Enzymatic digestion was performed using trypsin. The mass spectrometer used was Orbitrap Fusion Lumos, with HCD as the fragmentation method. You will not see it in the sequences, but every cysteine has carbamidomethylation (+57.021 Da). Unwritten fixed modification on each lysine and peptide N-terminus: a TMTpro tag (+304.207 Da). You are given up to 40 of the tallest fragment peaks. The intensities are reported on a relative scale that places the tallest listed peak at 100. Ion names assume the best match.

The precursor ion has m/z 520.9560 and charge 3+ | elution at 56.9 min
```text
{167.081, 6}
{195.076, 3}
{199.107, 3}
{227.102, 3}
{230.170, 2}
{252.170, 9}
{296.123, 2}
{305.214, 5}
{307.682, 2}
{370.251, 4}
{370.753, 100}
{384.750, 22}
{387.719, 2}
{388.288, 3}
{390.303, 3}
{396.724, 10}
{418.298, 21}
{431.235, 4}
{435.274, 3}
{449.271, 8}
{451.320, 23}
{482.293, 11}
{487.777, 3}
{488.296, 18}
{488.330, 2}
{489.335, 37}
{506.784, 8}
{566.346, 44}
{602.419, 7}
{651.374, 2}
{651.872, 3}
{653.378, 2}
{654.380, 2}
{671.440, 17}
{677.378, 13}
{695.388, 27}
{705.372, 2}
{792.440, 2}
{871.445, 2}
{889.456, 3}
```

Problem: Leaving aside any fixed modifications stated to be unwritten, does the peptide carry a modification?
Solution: Yes - phosphorylation on S4.

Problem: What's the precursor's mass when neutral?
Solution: 1559.846 Da, found by subtracting 1.00728 from the m/z and multiplying the difference by 3.

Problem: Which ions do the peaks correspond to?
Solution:
  451.320 y1 +K
  566.346 y2 +D
  695.388 y3 +E
  792.440 y4 +P
  396.724 y4(2+)
  418.298 b1 +L
  489.335 b2 +A
  602.419 b3 +L
  677.378 y3-18
  387.719 y4-18(2+)
  431.235 y5-98(2+)
  487.777 y6-98(2+)
  671.440 b4-98
  390.303 a1
  488.296 p-98(3+)
  199.107 PE-28 internal
  227.102 PE internal
  305.214 whole tag

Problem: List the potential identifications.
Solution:
  LALS(+79.97)PEDK: 99%

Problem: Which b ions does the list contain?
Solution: b1, b2 and b3.

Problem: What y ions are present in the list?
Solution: y1, y2, y3 and y4.

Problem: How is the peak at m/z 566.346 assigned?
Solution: The signal at m/z 566.346 is annotated y2: the last 2 residues (DK), charge 1+.